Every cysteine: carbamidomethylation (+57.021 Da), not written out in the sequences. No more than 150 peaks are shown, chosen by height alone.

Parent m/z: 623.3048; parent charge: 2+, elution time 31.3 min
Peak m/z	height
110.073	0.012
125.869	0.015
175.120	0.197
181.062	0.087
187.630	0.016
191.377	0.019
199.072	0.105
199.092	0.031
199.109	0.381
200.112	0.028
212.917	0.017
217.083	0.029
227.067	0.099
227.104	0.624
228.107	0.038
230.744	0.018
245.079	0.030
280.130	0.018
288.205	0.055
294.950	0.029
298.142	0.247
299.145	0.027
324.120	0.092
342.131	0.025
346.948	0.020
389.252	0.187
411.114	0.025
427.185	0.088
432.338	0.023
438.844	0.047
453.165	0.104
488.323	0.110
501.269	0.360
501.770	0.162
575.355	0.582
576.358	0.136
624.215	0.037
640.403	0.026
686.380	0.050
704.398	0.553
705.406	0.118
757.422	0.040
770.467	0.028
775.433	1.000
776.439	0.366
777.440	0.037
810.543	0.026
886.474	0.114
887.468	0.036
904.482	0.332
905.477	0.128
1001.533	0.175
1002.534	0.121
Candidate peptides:
#1 EDPEAESVTLR: 99%
Modified residues: none
Molecular formula: C51H84N14O22
Theoretical neutral mass: 1244.5885 Da
Protein: Fermitin family homolog 3 (FERMT3, Q86UX7)
Order not fixed by the main ion series: E1-D2
Ions assigned: 175.120 y1, 199.109 int. PE-CO, 200.112 int. PE-CO iso1, 217.083 a2, 227.067 b2-H2O, 227.104 int. PE, 228.107 int. PE iso1, 245.079 b2, 280.130 int. PEA-H2O, 288.205 y2, 298.142 int. PEA, 299.145 int. PEA iso1, 324.120 b3-H2O, 342.131 b3, 389.252 y3, 427.185 int. PEAE, 453.165 b4-H2O, 488.323 y4, 501.269 y9++, 501.770 y9++ iso1, 575.355 y5, 576.358 y5 iso1, 686.380 y6-H2O, 704.398 y6, 705.406 y6 iso1, 757.422 y7-H2O, 775.433 y7, 776.439 y7 iso1, 777.440 y7 iso2, 886.474 y8-H2O, 904.482 y8, 1001.533 y9, 1002.534 y9 iso1

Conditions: The biological source of the sample is Homo sapiens. Acquired with HCD fragmentation.